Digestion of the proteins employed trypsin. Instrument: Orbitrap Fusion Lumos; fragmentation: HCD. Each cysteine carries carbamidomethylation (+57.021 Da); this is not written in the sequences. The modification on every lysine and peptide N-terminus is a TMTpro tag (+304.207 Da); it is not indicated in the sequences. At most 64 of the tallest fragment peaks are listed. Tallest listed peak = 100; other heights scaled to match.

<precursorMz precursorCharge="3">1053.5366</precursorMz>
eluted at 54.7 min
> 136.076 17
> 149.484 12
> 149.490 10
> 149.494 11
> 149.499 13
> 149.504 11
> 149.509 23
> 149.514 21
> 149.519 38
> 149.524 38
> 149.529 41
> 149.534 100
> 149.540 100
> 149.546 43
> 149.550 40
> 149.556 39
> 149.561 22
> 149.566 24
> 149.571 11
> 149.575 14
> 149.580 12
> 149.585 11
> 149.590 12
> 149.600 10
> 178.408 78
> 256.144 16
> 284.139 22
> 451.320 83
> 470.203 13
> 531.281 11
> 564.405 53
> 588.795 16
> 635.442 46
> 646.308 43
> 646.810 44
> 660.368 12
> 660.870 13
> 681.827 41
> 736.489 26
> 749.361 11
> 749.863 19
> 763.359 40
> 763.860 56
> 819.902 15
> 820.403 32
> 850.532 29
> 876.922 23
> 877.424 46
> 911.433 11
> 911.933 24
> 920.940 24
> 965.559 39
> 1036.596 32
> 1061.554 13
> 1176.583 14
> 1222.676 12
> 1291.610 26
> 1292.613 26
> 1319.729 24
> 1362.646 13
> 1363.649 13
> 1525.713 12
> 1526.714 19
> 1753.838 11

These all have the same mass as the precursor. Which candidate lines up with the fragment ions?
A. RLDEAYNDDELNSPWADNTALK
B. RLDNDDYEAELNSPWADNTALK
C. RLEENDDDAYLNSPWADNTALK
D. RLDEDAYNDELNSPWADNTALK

RLEENDDDAYLNSPWADNTALK, option C. For the b and y ions, the match counts are 14 for A, 14 for B, 22 for C and 14 for D.

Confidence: almost certain, 99%
Annotated peaks: y1 = 451.320, b10++ iso1 = 763.860, y2 = 564.405, y3 = 635.442, b12++ iso1 = 877.424, b8++ iso1 = 646.810, b8++ = 646.308, b9++ = 681.827, b10++ = 763.359, y6 = 965.559, y7 = 1036.596, y5 = 850.532, b8 iso1 = 1292.613, y4 = 736.489, b8 = 1291.610, y9 = 1319.729, b13-NH3++ = 911.933, b12++ = 876.922, b10 iso1 = 1526.714, Y immonium = 136.076, b7++ = 588.795, b11++ = 819.902, b7 = 1176.583, b9 iso1 = 1363.649, b9 = 1362.646, y9++ iso1 = 660.870, int. PWAD = 470.203, b6 = 1061.554, y9++ = 660.368, b10 = 1525.713, y8 = 1222.676, b13-H2O++ = 911.433, b6++ = 531.281